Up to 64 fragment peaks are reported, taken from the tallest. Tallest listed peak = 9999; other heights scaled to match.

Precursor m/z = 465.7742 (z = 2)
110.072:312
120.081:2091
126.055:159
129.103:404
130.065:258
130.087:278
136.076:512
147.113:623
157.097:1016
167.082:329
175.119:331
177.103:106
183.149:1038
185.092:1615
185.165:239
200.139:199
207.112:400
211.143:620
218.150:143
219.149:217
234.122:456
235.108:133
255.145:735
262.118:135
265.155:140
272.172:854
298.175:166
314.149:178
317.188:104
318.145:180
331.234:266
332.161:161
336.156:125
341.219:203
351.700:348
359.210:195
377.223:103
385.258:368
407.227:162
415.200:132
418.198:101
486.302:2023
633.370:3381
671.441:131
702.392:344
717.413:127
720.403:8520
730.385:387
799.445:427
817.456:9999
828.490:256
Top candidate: IPSFTIPR
Reliability: 99%
Chemical formula: C44H71N11O11 | Calculated monoisotopic mass: 929.5335 Da | Matched intensity: 85% | Bond coverage: 7 of 7 | Protein match: Apolipoprotein B-100 (apoba, A0A8N7T7N7) | Position in protein: 1304-1311 | Organism: Danio rerio | Measured neutral mass: 929.534 Da | Stretches of unproven order: none
Fragment assignments:
  175.119 y1
  272.172 y2
  385.258 y3
  486.302 y4
  633.370 y5
  317.188 y5²⁺
  720.403 y6
  817.456 y7
  211.143 b2
  298.175 b3
  255.145 y2-NH3
  702.392 y6-H2O
  351.700 y6-H2O²⁺
  799.445 y7-H2O
  183.149 a2
  157.097 int PS-CO
  167.082 int PS-H2O
  185.092 int PS
  207.112 int SF-CO
  235.108 int SF
  314.149 int PSF-H2O
  318.145 int SFT-H2O
  332.161 int PSF
  336.156 int SFT
  120.081 immonium F

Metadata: The specimen is from Danio rerio. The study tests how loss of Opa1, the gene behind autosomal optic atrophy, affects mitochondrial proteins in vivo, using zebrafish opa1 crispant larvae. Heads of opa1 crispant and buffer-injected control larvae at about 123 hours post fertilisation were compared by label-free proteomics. The protein sample was treated with trypsin for digestion. Measured on Q Exactive. Multiply charged fragments may be listed at their singly charged m/z, since the data were charge-deconvoluted.